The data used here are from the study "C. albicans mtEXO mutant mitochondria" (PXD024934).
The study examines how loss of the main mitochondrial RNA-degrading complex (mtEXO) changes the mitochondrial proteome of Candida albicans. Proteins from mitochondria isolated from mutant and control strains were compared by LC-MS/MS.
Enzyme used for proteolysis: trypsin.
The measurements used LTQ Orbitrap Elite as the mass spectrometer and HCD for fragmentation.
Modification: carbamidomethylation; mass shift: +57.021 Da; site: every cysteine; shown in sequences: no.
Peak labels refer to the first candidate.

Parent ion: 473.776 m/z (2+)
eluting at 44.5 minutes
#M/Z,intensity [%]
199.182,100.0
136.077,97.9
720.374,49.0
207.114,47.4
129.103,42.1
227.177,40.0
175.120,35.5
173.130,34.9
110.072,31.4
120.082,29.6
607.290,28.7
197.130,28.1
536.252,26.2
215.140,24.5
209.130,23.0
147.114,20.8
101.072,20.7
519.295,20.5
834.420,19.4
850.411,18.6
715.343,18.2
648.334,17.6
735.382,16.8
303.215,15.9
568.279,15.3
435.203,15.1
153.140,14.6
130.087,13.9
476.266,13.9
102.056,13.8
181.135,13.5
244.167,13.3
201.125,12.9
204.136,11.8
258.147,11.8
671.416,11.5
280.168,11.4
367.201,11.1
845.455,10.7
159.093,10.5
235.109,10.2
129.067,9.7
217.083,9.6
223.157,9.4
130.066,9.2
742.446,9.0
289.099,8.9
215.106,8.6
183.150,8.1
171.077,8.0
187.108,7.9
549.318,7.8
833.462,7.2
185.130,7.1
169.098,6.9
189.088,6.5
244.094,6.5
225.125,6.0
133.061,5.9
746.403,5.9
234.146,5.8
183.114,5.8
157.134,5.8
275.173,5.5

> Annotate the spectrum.
101.072 Imm-Q, 129.103 y1-H2O, 130.087 y1-NH3, 147.114 y1, 199.182 a2, 227.177 b2, 258.147 y2-NH3, 275.173 y2, 435.203 y3, 536.252 y4, 607.290 y5, 720.374 y6, 833.462 y7

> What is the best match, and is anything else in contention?
* LLLATCQK (prob. 99%)

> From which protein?
Translation initiation factor eIF4G (TIF4631, A0A1D8PI73), residues 803 to 810.